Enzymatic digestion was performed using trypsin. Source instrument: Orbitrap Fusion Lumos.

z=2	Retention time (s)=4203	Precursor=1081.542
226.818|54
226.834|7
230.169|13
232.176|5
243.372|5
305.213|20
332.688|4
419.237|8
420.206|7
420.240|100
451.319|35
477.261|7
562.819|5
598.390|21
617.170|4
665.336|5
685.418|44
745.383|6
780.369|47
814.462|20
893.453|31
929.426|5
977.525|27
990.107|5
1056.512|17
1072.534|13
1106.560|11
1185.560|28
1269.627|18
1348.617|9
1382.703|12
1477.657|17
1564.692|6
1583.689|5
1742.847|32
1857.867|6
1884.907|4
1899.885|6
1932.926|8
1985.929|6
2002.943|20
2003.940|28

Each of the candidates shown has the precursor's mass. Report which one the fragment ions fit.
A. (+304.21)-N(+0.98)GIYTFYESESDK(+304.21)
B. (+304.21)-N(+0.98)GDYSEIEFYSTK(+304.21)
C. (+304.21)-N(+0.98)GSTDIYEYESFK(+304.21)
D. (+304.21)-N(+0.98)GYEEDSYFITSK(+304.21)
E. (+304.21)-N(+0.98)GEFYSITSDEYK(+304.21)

C, sequence (+304.21)-N(+0.98)GSTDIYEYESFK(+304.21). In terms of matched b and y ions, the counts are 4 for A, 4 for B, 19 for C, 4 for D and 4 for E.

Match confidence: 0.99
Ions assigned:
  420.240 b1
  780.369 b5
  685.418 y3
  451.319 y1
  1742.847 y12
  893.453 b6
  1185.560 b8
  977.525 y5
  598.390 y2
  305.213 intact tag
  814.462 y4
  1269.627 y7
  1477.657 b10
  1056.512 b7
  1072.534 precursor-H2O 2+
  1382.703 y8
  1106.560 y6
  1348.617 b9
  477.261 b2
  1564.692 b11
  665.336 b4